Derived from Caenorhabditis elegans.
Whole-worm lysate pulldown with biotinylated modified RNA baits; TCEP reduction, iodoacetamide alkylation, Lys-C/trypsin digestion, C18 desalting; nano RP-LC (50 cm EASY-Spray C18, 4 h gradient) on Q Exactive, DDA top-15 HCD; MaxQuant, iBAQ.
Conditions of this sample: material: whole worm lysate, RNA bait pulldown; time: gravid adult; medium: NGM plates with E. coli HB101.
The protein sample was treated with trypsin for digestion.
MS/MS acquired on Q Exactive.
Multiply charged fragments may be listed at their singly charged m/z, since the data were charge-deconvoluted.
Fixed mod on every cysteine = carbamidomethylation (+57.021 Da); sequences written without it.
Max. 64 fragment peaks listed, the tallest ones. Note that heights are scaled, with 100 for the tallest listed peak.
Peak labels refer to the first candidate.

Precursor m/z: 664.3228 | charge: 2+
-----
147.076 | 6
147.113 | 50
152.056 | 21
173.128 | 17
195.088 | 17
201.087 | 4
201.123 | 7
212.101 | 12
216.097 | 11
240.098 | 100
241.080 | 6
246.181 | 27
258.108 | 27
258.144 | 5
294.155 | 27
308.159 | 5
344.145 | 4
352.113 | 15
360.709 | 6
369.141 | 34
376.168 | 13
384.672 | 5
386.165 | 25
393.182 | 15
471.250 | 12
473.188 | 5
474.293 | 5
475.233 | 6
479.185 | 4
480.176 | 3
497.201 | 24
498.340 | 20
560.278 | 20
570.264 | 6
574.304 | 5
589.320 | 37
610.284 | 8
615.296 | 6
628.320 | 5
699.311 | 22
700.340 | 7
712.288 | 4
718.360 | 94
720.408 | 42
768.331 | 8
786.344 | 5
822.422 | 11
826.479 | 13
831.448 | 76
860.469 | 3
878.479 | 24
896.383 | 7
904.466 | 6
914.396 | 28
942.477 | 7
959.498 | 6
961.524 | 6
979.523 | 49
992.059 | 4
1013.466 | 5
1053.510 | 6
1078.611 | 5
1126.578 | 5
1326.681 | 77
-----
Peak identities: y1 (147.11), a2 (212.10), b2 (240.10), y2 (246.18), int QE (258.11), int DDL (344.15), b3-17 (352.11), b3 (369.14), int QEQ (386.17), y8-18(2+) (471.25), int LEDD (473.19), y4 (474.29), b4-18 (479.19), b4-17 (480.18), b4 (497.20), y5 (589.32), b5 (610.28), y6 (718.36), y7 (831.45), y8-17 (942.48), y8 (959.50)
Hits:
1. (-17.03)-QQEQLEDDLVK | 99%
PTMs: cyclisation to pyroglutamate on the N-terminus | Molecular formula: C56H90N14O23 | Theoretical neutral mass: 1326.6303 Da | Error: +0.5 ppm | Explained intensity: 50% | Measured neutral mass: 1326.631 Da